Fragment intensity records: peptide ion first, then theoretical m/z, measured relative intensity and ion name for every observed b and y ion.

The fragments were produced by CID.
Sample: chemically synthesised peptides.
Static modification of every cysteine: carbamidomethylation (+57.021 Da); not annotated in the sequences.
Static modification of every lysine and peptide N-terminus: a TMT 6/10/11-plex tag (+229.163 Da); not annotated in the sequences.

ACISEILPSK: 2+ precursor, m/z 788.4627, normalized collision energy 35
(301.207 7) (b1),
(376.276 16) (y1),
(461.238 19) (b2),
(463.308 5) (y2),
(560.361 100) (y3),
(574.322 13) (b3),
(661.354 15) (b4),
(673.445 40) (y4),
(790.397 15) (b5),
(903.481 57) (b6),
(915.571 8) (y6),
(1002.603 30) (y7),
(1016.565 73) (b7),
(1115.687 6) (y8),
(1200.650 3) (b9),
(1275.718 8) (y9)

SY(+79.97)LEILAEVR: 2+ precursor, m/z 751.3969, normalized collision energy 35
(274.187 87) (y2),
(317.202 6) (b1),
(403.230 15) (y3),
(415.243 2) (y7^2),
(474.267 42) (y4),
(560.232 22) (b2),
(587.351 62) (y5),
(593.299 12) (y9^2),
(673.316 58) (b3),
(700.435 66) (y6),
(802.359 92) (b4),
(829.478 23) (y7),
(915.443 100) (b5),
(942.562 17) (y8),
(1028.527 76) (b6),
(1099.564 45) (b7),
(1185.592 11) (y9),
(1228.606 98) (b8),
(1327.675 33) (b9)

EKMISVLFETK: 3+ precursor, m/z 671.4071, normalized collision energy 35
(359.213 6) (b1),
(376.276 11) (y1),
(377.221 3) (y4^2),
(424.259 13) (b3^2),
(433.763 1) (y5^2),
(477.323 29) (y2),
(480.801 22) (b4^2),
(524.317 45) (b5^2),
(573.852 74) (b6^2),
(606.366 29) (y3),
(630.393 100) (b7^2),
(703.928 30) (b8^2),
(753.434 48) (y4),
(768.449 34) (b9^2),
(818.973 11) (b10^2),
(827.504 5) (y10^2),
(847.511 1) (b3),
(866.518 21) (y5),
(960.595 2) (b4),
(965.587 5) (y6),
(1047.627 2) (b5),
(1052.619 8) (y7),
(1146.696 3) (b6),
(1259.780 3) (b7)

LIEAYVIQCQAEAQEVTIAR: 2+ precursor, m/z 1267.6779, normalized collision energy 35
(359.240 1) (y3),
(456.338 11) (b2),
(460.288 8) (y4),
(559.356 11) (y5),
(585.381 35) (b3),
(656.418 42) (b4),
(688.399 11) (y6),
(816.457 12) (y7),
(819.481 75) (b5),
(887.495 38) (y8),
(918.550 100) (b6),
(1016.537 17) (y9),
(1031.634 64) (b7),
(1040.012 2) (y18^2),
(1087.574 30) (y10),
(1159.692 44) (b8),
(1215.633 28) (y11),
(1319.723 9) (b9),
(1375.663 54) (y12),
(1447.782 12) (b10),
(1503.722 83) (y13),
(1518.819 17) (b11),
(1616.806 92) (y14),
(1647.861 21) (b12),
(1715.875 43) (y15),
(1718.898 18) (b13),
(1846.957 9) (b14),
(1878.938 25) (y16),
(1949.975 29) (y17),
(1976.000 12) (b15)